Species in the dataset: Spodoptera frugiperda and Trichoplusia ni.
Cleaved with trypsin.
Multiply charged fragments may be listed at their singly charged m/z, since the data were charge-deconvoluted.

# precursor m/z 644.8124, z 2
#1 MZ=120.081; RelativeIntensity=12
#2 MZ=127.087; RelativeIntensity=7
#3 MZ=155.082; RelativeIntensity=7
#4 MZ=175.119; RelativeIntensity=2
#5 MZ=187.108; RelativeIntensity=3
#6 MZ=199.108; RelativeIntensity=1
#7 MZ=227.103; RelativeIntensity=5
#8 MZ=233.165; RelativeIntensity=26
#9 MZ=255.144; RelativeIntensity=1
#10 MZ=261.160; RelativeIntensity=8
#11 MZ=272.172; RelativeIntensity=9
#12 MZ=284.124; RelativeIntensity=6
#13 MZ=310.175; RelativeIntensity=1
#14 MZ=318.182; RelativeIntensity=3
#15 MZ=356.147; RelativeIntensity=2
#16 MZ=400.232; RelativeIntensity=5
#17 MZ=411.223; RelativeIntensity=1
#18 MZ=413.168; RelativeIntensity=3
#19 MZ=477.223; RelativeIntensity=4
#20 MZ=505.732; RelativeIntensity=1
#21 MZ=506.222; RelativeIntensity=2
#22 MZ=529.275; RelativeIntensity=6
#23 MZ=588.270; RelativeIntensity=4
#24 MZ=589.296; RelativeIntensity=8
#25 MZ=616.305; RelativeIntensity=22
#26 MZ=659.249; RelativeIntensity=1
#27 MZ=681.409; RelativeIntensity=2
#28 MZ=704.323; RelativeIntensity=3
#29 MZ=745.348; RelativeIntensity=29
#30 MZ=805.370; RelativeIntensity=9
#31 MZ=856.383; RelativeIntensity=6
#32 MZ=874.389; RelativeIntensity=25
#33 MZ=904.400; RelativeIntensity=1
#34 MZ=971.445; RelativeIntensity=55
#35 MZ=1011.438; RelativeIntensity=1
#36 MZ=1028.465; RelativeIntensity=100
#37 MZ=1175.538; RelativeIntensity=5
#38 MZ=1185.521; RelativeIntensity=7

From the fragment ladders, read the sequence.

The neutral mass is 1287.610 Da for the 2+ precursor at m/z 644.8124.

The y-ion series, read from the C-terminus, with a start of 19.018 (water plus a proton):
y1 175.119: +156.101 = R
y2 272.172: +97.053 = P
y3 400.232: +128.060 = Q
y4 529.275: +129.043 = E
y5 616.305: +87.030 = S
y6 745.348: +129.043 = E
y7 874.389: +129.041 = E
y8 971.445: +97.056 = P
y9 1028.465: +57.020 = G
y10 1175.538: +147.073 = F
Final y -> MH+: 113.08 = L/I

b ladder (N-terminus first), start = proton (1.007):
b2 261.160: +260.153 = possibly F + L/I
b3 318.182: +57.022 = G

The spectrum is assigned to LFGPEESEQPR, calculated mass 1287.610 Da. The ladders do not distinguish L from I.

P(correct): 0.99
Peak labels: 120.08 -> immonium F, 127.09 -> int GP-CO, 155.08 -> int GP, 175.12 -> y1, 199.11 -> int PE-CO, 227.10 -> int PE, 233.17 -> a2, 255.14 -> y2-NH3, 261.16 -> b2, 272.17 -> y2, 284.12 -> int GPE, 318.18 -> b3, 356.15 -> int PEE, 400.23 -> y3, 413.17 -> int GPEE, 477.22 -> y8-H2O++, 505.73 -> y9-H2O++, 506.22 -> y9-NH3++, 529.28 -> y4, 588.27 -> y10++, 616.31 -> y5, 745.35 -> y6, 856.38 -> y7-H2O, 874.39 -> y7, 971.45 -> y8, 1011.44 -> y9-NH3, 1028.47 -> y9, 1175.54 -> y10